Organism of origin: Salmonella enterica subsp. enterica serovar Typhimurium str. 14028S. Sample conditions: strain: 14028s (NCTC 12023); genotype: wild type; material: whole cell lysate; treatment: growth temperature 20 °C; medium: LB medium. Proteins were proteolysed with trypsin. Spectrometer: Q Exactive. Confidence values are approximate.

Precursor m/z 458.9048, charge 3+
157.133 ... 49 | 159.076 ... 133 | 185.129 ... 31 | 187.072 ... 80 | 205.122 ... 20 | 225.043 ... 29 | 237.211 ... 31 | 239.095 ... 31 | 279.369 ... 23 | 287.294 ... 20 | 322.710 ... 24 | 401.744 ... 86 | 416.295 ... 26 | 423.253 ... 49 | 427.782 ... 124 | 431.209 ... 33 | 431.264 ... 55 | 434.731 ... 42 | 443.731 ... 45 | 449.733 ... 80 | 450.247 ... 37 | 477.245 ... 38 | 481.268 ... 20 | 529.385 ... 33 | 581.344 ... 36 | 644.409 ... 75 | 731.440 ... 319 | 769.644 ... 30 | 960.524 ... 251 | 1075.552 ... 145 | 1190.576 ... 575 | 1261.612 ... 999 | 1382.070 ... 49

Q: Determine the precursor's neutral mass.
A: That works out to 1373.693 Da: (m/z − 1.00728) × 3.

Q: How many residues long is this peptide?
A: It contains 13 residues.

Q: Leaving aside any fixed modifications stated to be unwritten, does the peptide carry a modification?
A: No modifications to list.

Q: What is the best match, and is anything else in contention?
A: LADDDRVLTSGGR
Confidence: 0.99

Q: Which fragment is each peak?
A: 1261.612: y12 | 1190.576: y11 | 960.524: y9 | 1075.552: y10 | 159.076: int. AD-CO | 187.072: int. AD | 449.733: b8^2 | 157.133: a2 | 423.253: y8^2 | 477.245: y5 | 185.129: b2

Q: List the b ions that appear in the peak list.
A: b2 and b8.